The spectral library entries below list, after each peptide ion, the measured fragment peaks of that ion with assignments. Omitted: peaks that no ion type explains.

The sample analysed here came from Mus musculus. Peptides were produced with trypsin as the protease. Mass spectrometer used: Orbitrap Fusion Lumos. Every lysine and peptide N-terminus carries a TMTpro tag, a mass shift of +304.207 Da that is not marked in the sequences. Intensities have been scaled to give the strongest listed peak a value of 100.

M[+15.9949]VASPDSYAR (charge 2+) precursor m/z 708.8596
136.075; 12 <immonium Y>
158.092; 9 <y1-NH3>
175.119; 46 <y1>
229.129; 9 <y2-NH3>
305.213; 17 <whole tag>
409.217; 10 <y3>
452.249; 11 <b1>
496.251; 100 <y4>
558.356; 11 <b3-CH4SO>
645.387; 18 <b4-CH4SO>
778.336; 11 <y7-NH3>
795.363; 13 <y7>
857.467; 29 <b6-CH4SO>
866.398; 17 <y8>
921.463; 12 <b6>
965.467; 16 <y9>
1008.500; 8 <b7>
Match probability: 0.99